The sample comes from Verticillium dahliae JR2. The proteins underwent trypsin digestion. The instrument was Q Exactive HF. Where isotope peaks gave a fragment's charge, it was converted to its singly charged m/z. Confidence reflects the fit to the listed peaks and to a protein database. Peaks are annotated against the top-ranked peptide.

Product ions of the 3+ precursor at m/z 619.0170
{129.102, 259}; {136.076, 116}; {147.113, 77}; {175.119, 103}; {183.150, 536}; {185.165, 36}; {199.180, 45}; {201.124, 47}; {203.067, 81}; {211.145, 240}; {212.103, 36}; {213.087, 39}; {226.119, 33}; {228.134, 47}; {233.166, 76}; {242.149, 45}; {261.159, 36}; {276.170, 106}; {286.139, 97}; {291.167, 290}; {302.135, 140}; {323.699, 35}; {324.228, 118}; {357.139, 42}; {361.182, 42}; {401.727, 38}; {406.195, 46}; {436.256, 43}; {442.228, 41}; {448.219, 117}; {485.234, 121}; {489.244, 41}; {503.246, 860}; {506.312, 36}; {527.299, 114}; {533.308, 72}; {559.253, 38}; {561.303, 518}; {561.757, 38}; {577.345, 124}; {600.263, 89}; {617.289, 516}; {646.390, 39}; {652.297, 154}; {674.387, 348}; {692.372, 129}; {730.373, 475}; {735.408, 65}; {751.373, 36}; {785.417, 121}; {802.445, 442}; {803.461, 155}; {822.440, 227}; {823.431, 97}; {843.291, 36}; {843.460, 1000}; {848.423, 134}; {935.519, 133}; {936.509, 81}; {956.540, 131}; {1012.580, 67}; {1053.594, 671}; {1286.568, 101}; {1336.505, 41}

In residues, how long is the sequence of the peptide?
It has 17 residues.

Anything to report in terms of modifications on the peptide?
No modifications to list.

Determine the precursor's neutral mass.
1854.029 Da; that is (m/z − 1.00728) times 3.

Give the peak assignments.
129.102 -> y1-H2O | 147.113 -> y1 | 183.150 -> int. PI-CO | 211.145 -> int. PI | 212.103 -> int. NP | 213.087 -> int. PD | 226.119 -> int. QP | 228.134 -> int. LN | 242.149 -> int. IQ | 276.170 -> b2 | 286.139 -> int. GDI | 291.167 -> y3 | 324.228 -> int. PIL | 357.139 -> int. PDGS | 401.727 -> b7^2+ | 406.195 -> y4 | 448.219 -> b4 | 485.234 -> y5-H2O | 503.246 -> y5 | 527.299 -> y10^2+ | 533.308 -> a5 | 561.303 -> b5 | 600.263 -> y6-NH3 | 617.289 -> y6 | 646.390 -> a6 | 674.387 -> b6 | 730.373 -> y7 | 785.417 -> b7-NH3 | 802.445 -> b7 | 843.460 -> y8 | 956.540 -> y9 | 1012.580 -> b9 | 1053.594 -> y10

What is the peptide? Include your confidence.
FKGDIIQPILLNPDGSK [firm]

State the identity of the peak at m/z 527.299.
The m/z 527.299 peak is y10^2+, meaning the last 10 residues (PILLNPDGSK), charge 2+.

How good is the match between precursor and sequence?
Using the theoretical m/z of 619.0156, one obtains an error of +2.2 ppm.

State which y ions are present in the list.
y1, y3, y4, y5, y6, y7, y8, y9 and y10.

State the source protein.
Pyruvate carboxylase (BJF96_g10125, A0AA45AGV3), residues 525 to 541; the same sequence is also encoded elsewhere (other genes: 1).